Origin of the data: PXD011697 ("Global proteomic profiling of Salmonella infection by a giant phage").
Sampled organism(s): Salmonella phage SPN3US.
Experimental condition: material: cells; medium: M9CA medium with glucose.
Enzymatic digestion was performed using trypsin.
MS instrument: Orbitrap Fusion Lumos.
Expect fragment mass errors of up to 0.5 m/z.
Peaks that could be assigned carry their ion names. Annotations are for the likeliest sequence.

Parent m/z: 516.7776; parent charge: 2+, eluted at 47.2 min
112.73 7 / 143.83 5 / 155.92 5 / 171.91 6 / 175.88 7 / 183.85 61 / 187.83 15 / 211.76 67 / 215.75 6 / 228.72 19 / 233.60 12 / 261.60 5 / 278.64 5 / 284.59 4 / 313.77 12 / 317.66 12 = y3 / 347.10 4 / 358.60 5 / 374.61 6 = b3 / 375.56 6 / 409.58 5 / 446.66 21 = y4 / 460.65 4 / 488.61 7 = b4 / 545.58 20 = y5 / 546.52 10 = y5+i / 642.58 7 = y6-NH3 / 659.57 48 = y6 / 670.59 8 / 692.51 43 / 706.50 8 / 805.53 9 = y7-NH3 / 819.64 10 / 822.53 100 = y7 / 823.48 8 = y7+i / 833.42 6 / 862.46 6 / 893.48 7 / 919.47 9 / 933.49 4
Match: (+26.02)-IAYNVEAAR, probability 85%
Modifications: an acetaldehyde adduct on the N-terminus
Theoretical neutral mass: 1031.5400 Da
Error: +0.6 ppm
Share of listed intensity explained: 41%
Bonds covered: 5 of 8